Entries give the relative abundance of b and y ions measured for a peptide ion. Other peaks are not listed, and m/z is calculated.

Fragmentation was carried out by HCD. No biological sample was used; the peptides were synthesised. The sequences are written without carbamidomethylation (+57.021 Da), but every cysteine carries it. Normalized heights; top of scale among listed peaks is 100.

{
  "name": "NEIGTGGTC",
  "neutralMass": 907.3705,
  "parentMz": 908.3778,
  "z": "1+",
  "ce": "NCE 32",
  "mz_values": [179.048, 244.093, 280.096, 337.118, 357.177, 394.139, 414.198, 495.187, 552.208, 572.267, 629.289, 665.292],
  "intensity_values": [50, 100, 30, 18, 43, 21, 14, 27, 39, 7, 14, 27],
  "annotation": ["y1", "b2", "y2", "y3", "b3", "y4", "b4", "y5", "y6", "b6", "b7", "y7"]
}

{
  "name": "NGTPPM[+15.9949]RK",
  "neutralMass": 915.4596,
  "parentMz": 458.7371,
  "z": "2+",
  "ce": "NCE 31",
  "mz_values": [147.113, 172.072, 273.119, 274.155, 322.681, 373.205, 401.716, 547.302, 644.355, 745.403],
  "intensity_values": [4, 20, 23, 4, 56, 6, 1, 20, 100, 3],
  "annotation": ["y1", "b2", "b3", "y4++", "y5++", "y6++", "y7++", "y4", "y5", "y6"]
}

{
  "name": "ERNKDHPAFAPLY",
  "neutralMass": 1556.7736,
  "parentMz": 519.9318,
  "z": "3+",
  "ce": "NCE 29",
  "mz_values": [182.081, 295.165, 390.691, 392.218, 474.736, 548.270, 579.801, 583.789, 632.315, 643.316, 688.857, 780.375],
  "intensity_values": [44, 1, 1, 2, 3, 10, 1, 100, 18, 2, 48, 2],
  "annotation": ["y1", "y2", "b6++", "y3", "b8++", "b9++", "y10++", "b10++", "b11++", "b5", "b12++", "b6"]
}

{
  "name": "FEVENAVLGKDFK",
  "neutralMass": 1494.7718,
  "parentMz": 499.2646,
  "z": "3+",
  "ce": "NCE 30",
  "mz_values": [147.113, 277.118, 294.181, 297.666, 354.208, 376.187, 403.742, 409.208, 439.261, 496.282, 505.229, 537.303, 560.803, 594.325, 601.806, 610.338, 619.272, 674.859, 690.309, 707.409, 789.378, 806.477, 877.514, 991.557, 1120.600],
  "intensity_values": [26, 100, 97, 3, 9, 9, 3, 15, 3, 20, 5, 6, 32, 58, 6, 85, 9, 28, 20, 80, 2, 28, 12, 17, 6],
  "annotation": ["y1", "b2", "y2", "y5++", "y6++", "b3", "y7++", "y3", "y8++", "y9++", "b4", "y4", "y10++", "y5", "b11++", "y11++", "b5", "y12++", "b6", "y6", "b7", "y7", "y8", "y9", "y10"]
}

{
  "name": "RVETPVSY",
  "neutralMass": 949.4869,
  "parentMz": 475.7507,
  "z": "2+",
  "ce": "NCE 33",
  "mz_values": [182.081, 256.177, 269.113, 292.164, 385.219, 465.234, 486.267, 583.320, 682.388, 769.420],
  "intensity_values": [99, 1, 85, 4, 16, 2, 84, 5, 100, 42],
  "annotation": ["y1", "b2", "y2", "b5++", "b3", "y4", "b4", "b5", "b6", "b7"]
}

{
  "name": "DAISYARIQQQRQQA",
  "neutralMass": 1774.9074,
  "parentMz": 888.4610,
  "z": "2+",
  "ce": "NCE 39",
  "mz_values": [187.071, 218.114, 300.155, 346.172, 387.187, 502.273, 550.251, 578.321, 613.839, 621.288, 630.332, 695.371, 715.879, 738.887, 758.390, 777.389, 779.908, 795.429, 830.948, 843.937, 886.449, 890.473, 999.533, 1018.532, 1146.590, 1155.634, 1274.649],
  "intensity_values": [56, 8, 43, 9, 31, 16, 2, 6, 7, 5, 19, 9, 26, 6, 21, 25, 6, 43, 100, 10, 41, 7, 40, 18, 10, 3, 6],
  "annotation": ["b2", "y2", "b3", "y3", "b4", "y4", "b5", "y9++", "y10++", "b6", "y5", "y11++", "b12++", "y12++", "y6", "b7", "b13++", "y13++", "y14++", "b14++", "y7", "b8", "y8", "b9", "b10", "y9", "b11"]
}

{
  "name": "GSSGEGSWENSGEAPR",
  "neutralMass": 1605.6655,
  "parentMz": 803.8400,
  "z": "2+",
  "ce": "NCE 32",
  "mz_values": [145.061, 175.119, 272.172, 289.114, 343.209, 418.157, 472.251, 475.178, 523.239, 529.273, 562.210, 616.305, 730.348, 731.813, 859.390, 1045.470, 1132.502, 1189.523, 1318.566, 1375.587, 1462.619],
  "intensity_values": [13, 7, 37, 4, 39, 7, 6, 2, 3, 22, 3, 33, 64, 1, 78, 76, 44, 100, 12, 9, 4],
  "annotation": ["b2", "y1", "y2", "b4", "y3", "b5", "y4", "b6", "y9++", "y5", "b7", "y6", "y7", "y14++", "y8", "y9", "y10", "y11", "y12", "y13", "y14"]
}

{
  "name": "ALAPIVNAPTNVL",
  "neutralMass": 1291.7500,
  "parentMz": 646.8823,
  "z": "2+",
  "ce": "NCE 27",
  "mz_values": [132.102, 185.128, 231.170, 256.166, 345.213, 353.218, 466.302, 543.314, 565.371, 614.351, 679.414, 728.394, 750.451, 827.462, 948.551, 1037.599, 1062.594, 1161.663],
  "intensity_values": [27, 100, 33, 77, 5, 14, 28, 68, 47, 33, 24, 15, 57, 8, 13, 30, 77, 12],
  "annotation": ["y1", "b2", "y2", "b3", "y3", "b4", "b5", "y5", "b6", "y6", "b7", "y7", "b8", "y8", "b10", "y10", "b11", "b12"]
}

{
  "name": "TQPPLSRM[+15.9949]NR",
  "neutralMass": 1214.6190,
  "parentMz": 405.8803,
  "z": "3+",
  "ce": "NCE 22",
  "mz_values": [230.114, 445.237, 493.764],
  "intensity_values": [15, 3, 100],
  "annotation": ["b2", "y7++", "y8++"]
}

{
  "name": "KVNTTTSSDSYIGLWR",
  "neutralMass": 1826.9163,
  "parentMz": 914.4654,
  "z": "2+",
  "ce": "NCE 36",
  "mz_values": [175.119, 228.171, 342.214, 361.198, 474.282, 531.304, 644.388, 807.451, 894.483, 934.448, 1009.510, 1096.542, 1183.574, 1184.543, 1284.622, 1385.670, 1486.717, 1600.760],
  "intensity_values": [36, 10, 12, 12, 4, 32, 14, 11, 100, 3, 17, 37, 56, 18, 66, 39, 18, 22],
  "annotation": ["y1", "b2", "b3", "y2", "y3", "y4", "y5", "y6", "y7", "b9", "y8", "y9", "y10", "b11", "y11", "y12", "y13", "y14"]
}

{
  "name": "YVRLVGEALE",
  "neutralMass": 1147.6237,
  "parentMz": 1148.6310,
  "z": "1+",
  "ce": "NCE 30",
  "mz_values": [263.139, 419.240, 532.324, 631.393, 688.414, 817.457, 886.499, 888.494, 1001.578],
  "intensity_values": [17, 66, 16, 18, 14, 100, 19, 31, 56],
  "annotation": ["b2", "b3", "b4", "b5", "b6", "b7", "y8", "b8", "b9"]
}

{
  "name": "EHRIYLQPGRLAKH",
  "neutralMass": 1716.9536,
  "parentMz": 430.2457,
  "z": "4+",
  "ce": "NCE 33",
  "mz_values": [156.077, 260.161, 267.109, 284.172, 312.701, 350.182, 389.738, 406.724, 423.210, 470.754, 484.625, 510.309, 519.280, 530.311, 536.294, 624.394, 699.357, 726.433, 778.468, 812.441],
  "intensity_values": [100, 2, 3, 2, 1, 3, 31, 4, 5, 2, 4, 3, 7, 2, 4, 12, 4, 1, 11, 5],
  "annotation": ["y1", "y7+++", "b2", "y2", "y5++", "b5++", "y7++", "b6++", "b3", "b7++", "y12+++", "y9++", "b8++", "y13+++", "b4", "y5", "b5", "y12++", "y7", "b6"]
}